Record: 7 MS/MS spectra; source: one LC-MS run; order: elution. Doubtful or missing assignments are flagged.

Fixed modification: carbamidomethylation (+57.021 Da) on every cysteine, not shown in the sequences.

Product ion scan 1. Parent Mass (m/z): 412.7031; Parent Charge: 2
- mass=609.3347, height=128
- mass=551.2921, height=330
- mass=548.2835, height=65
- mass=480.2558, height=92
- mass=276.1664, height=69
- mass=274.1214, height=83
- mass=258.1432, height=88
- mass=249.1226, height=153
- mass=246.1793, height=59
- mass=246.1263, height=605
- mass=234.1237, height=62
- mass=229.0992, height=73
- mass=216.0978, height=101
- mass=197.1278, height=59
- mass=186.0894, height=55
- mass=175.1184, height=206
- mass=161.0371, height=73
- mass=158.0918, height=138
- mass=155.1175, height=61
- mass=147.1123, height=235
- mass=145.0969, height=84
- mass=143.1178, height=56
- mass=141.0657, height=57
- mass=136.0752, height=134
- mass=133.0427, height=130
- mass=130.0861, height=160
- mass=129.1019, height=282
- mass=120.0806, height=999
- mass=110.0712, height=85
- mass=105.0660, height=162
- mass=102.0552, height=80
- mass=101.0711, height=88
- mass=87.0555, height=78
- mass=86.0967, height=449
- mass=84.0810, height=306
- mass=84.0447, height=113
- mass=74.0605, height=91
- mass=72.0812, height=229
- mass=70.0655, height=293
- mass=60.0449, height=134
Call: CIAYAAR
Assignment confidence: fairly high
Theoretical neutral mass: 823.4011 Da
Matched intensity: 32%
Species: Saccharomyces cerevisiae
Measured neutral mass: 823.392 Da
Residues the ladder does not order: C1-I2, Y4-A6
Fragment ions: 175.12 (y1), 480.26 (y4), 551.29 (y5), 274.12 (b2), 158.09 (y1-NH3), 133.04 (a1), 246.13 (a2), 86.10 (imm(L/I)), 136.08 (imm(Y))

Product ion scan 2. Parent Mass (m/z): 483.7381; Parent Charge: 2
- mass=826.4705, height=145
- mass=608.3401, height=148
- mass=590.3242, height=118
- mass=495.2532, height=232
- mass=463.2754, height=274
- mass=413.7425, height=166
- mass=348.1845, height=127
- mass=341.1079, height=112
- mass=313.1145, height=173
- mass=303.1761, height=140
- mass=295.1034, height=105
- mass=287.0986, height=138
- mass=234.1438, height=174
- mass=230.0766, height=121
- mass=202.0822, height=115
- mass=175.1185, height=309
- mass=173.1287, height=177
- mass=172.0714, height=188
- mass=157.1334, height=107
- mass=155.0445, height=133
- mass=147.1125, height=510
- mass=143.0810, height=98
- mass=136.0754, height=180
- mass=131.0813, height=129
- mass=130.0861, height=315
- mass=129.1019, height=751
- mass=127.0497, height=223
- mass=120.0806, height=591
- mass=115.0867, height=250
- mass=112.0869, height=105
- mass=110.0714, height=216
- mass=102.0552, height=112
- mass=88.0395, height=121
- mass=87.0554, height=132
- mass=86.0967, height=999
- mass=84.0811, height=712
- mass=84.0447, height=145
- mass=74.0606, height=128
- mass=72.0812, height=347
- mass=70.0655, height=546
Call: GNDAIFNSK isolated at M+1
Assignment confidence: high
Theoretical neutral mass: 964.4614 Da
Matched intensity: 56%
Species: Saccharomyces cerevisiae
Measured neutral mass: 965.462 Da (M+1 peak)
Residues the ladder does not order: G1-N2
Fragment ions: 147.11 (y1), 234.14 (y2), 348.18 (y3), 495.25 (y4), 608.34 (y5), 172.07 (b2), 287.10 (b3), 129.10 (y1-H2O), 130.09 (y1-NH3), 590.32 (y5-H2O), 155.04 (b2-NH3), 341.11 (b4-NH3), 84.08 (imm(K-NH3)), 86.10 (imm(L/I)), 87.06 (imm(N)), 88.04 (imm(D)), 120.08 (imm(F))

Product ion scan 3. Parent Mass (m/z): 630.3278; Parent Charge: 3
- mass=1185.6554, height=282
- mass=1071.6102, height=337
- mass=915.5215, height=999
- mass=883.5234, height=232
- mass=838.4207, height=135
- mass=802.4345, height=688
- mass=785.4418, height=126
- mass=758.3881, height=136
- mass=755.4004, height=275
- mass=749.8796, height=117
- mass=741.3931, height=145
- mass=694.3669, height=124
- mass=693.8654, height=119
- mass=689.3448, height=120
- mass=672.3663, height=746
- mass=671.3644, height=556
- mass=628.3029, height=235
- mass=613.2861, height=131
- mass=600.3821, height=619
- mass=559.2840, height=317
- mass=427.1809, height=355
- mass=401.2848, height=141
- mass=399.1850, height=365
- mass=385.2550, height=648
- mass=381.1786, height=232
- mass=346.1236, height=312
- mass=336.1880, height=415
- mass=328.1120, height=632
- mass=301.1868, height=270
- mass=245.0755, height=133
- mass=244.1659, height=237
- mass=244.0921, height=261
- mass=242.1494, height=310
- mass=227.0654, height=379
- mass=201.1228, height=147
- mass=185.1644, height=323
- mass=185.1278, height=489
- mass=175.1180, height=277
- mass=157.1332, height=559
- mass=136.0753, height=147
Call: LASTENSNGVLSDSKPIR isolated at M+1
Assignment confidence: high
Theoretical neutral mass: 1886.9698 Da
Matched intensity: 46%
Species: Saccharomyces cerevisiae
Measured neutral mass: 1887.962 Da (M+1 peak)
Residues the ladder does not order: L1-A2, S3-T4, N6-S7, G9-V10, S12-D13, S14-K15, P16-I17
Fragment ions: 175.12 (y1), 385.26 (y3), 600.38 (y5), 802.43 (y7), 915.52 (y8), 1071.61 (y10), 1185.66 (y11), 693.87 (y13(2+)), 758.39 (y14(2+)), 185.13 (b2), 749.88 (y14-NH3(2+)), 157.13 (a2), 244.17 (a3), 201.12 (LS internal), 244.09 (EN internal), 694.37 (y13(2+)+i)

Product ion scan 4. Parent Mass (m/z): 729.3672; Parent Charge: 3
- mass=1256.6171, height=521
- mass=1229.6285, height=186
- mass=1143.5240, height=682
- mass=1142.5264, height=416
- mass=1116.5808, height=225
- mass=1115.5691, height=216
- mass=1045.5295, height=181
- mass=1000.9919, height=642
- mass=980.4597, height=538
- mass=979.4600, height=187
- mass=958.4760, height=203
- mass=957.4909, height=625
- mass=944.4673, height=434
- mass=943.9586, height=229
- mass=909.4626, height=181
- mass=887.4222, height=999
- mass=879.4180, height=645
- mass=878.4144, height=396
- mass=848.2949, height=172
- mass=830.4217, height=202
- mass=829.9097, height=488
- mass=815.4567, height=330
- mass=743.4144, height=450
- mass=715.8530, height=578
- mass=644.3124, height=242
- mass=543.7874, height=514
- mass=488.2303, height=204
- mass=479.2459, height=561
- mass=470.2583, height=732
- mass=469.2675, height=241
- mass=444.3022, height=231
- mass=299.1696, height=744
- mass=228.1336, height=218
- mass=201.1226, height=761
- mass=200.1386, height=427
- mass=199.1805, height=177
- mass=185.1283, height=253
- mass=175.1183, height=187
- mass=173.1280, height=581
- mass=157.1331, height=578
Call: AINIDEVSQEPMLDADRLR isolated at M+1
Assignment confidence: fairly high
Theoretical neutral mass: 2184.0845 Da
Matched intensity: 38%
Species: Saccharomyces cerevisiae
Measured neutral mass: 2185.080 Da (M+1 peak)
Residues the ladder does not order: A1-I2, E6-V7, S8-E10, P11-D16, R17-L18
Fragment ions: 175.12 (y1), 444.30 (y3), 543.79 (y9(2+)), 715.85 (y12(2+)), 829.91 (y14(2+)), 887.42 (y15(2+)), 943.96 (y16(2+)), 1000.99 (y17(2+)), 185.13 (b2), 299.17 (b3), 878.41 (y15-H2O(2+)), 157.13 (a2), 944.47 (y16(2+)+i)

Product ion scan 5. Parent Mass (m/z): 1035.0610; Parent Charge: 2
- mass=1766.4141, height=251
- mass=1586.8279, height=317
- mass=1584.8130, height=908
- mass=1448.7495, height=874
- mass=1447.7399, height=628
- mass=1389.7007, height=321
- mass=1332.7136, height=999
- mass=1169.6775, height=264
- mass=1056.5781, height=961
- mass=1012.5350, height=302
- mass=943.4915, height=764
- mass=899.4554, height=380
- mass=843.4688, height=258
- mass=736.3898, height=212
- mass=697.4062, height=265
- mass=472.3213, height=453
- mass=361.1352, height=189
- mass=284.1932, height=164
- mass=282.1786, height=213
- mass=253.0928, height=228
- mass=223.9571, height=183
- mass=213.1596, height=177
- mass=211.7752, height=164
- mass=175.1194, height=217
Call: VLASLHDYILNNQDLIAR isolated at M+1
Assignment confidence: high
Theoretical neutral mass: 2067.1113 Da
Matched intensity: 80%
Species: Saccharomyces cerevisiae
Measured neutral mass: 2068.107 Da (M+1 peak)
Residues the ladder does not order: V1-L2, S4-L5, N11-D14, L15-A17
Fragment ions: 175.12 (y1), 472.32 (y4), 943.49 (y8), 1056.58 (y9), 1169.68 (y10), 1332.71 (y11), 1447.74 (y12), 1584.81 (y13), 213.16 (b2), 284.19 (b3), 736.39 (b7), 899.46 (b8), 1012.54 (b9), 697.41 (y6-H2O), 253.09 (HD internal), 1448.75 (y12+i)

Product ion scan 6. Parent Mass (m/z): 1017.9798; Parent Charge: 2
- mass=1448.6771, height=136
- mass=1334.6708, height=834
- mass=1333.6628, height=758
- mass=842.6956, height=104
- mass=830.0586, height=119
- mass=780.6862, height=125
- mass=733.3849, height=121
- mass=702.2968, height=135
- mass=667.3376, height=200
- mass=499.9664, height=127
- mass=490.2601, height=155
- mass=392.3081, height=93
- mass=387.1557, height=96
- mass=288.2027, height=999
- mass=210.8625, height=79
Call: N[Deamidated]GVDSLDPFDQIKDSDIR
Assignment confidence: fairly high
Theoretical neutral mass: 2033.9542 Da
Matched intensity: 84%
Species: Saccharomyces cerevisiae
Measured neutral mass: 2033.945 Da
Residues the ladder does not order: N1-D4, S5-L6, P8-I12, K13-D14, S15-D16, I17-R18
Fragment ions: 288.20 (y2), 490.26 (y4), 733.38 (y6), 1333.66 (y11), 667.34 (y11(2+)), 1448.68 (y12), 387.16 (b4), 702.30 (b7), 1334.67 (y11+i)

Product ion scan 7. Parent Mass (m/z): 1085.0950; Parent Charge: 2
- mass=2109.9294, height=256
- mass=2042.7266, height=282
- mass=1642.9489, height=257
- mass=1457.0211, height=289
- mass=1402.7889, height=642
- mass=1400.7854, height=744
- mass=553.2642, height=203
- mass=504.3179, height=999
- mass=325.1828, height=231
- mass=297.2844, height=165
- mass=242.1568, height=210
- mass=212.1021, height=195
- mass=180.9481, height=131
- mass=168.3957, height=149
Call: NPLNSGLAPLSPSTSNIPFLK isolated at M+2
Assignment confidence: low
Measured neutral mass: 2168.175 Da (M+2 peak)
Fragment ions: 504.32 (y4), 1400.79 (y13), 212.10 (b2), 325.18 (b3)

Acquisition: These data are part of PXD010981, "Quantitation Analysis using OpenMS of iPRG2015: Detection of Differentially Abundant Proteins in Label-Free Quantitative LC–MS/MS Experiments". Taxonomy: Saccharomyces cerevisiae. Experimental condition: strain: S288c (ATCC 204508); material: tryptic digest of whole cells with spiked-in protein digests; spike-in mixture: sample 1. Peptides were generated by digestion with trypsin. Instrument and fragmentation method: Q Exactive, HCD.